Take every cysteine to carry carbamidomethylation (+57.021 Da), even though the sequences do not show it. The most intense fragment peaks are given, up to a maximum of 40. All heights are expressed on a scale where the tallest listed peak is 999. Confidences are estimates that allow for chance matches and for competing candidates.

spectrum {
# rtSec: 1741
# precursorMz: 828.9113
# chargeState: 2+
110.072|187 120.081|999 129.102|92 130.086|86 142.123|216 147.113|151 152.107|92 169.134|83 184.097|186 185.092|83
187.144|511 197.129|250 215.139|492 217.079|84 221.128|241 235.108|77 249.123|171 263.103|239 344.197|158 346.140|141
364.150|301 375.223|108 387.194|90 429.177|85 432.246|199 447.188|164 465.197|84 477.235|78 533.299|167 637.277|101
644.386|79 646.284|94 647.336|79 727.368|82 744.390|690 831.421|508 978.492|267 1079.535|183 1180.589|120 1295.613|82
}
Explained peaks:
- immonium F, 120.081
- y1-H2O, 129.102
- y1-NH3, 130.086
- y1, 147.113
- internal SP, 185.092
- a2, 187.144
- b2-H2O, 197.129
- b2, 215.139
- internal TF-CO, 221.128
- internal FS, 235.108
- internal TF, 249.123
- internal FD, 263.103
- b3-H2O, 344.197
- internal TFD-H2O, 346.140
- internal TFD, 364.150
- y2, 375.223
- y3, 432.246
- internal TFDT, 465.197
- b4, 477.235
- y4, 533.299
- y5, 647.336
- y6-NH3, 727.368
- y6, 744.390
- y7, 831.421
- y8, 978.492
- y9, 1079.535
- y10, 1180.589
- y11, 1295.613
Leading candidate: LTFDTTFSPNTGK[Succinyl]K
ID confidence: secure, 99%
Theoretical neutral mass: 1655.8043 Da | Error: +2.3 ppm | Explained intensity: 82% | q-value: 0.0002 | Protein match: Non-selective voltage-gated ion channel VDAC2 (Vdac2, Q60930) | Protein positions: 109-122 | Order taken from the database: L1-T2

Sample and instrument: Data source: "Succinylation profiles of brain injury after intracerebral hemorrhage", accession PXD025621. The sample analysed here came from Mus musculus. Digestion protease: trypsin. The measurements used Q Exactive HF as the mass spectrometer and HCD for fragmentation.